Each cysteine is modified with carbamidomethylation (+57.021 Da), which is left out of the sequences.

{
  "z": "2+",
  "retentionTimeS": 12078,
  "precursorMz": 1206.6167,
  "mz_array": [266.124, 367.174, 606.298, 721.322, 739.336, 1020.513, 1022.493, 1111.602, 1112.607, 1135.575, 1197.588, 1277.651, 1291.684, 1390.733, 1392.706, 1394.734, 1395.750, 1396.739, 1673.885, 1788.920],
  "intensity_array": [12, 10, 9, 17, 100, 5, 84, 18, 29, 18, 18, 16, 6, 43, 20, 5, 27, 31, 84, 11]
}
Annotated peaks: 1022.493 -> y9, 1135.575 -> y10 +L, 1291.684 -> y12 +GV, 1392.706 -> y13 +T, 1673.885 -> y16 +PLA, 1788.920 -> y17 +D, 266.124 -> b3 +AGH, 367.174 -> b4 +T, 739.336 -> b8, 1020.513 -> b11 +PLA, 1277.651 -> b14 +TGV, 1390.733 -> b15 +L, 606.298 -> b7-H2O, 721.322 -> b8-H2O, 1197.588 -> p-H2O++
Assignment: AGHTGSLDPLATGVLPLCFGEATK (probable, 90%)
Precursor error: +1.4 ppm | Explained intensity: 80% | Bond coverage: 8 of 23 | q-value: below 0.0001 | Protein: tRNA pseudouridine synthase B (truB, A5W985) | Neutral mass: 2411.219 Da | Stretches of unproven order: A1-H3, G5-L7, P9-A11, G13-V14, P16-K24

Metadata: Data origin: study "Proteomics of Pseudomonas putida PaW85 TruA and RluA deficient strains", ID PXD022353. The sample was obtained from Pseudomonas putida KT2440. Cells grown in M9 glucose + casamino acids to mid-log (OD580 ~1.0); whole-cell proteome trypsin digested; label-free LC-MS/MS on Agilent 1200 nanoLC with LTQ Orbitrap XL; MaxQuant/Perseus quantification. Peptides were generated by digestion with trypsin. Measured on LTQ Orbitrap XL.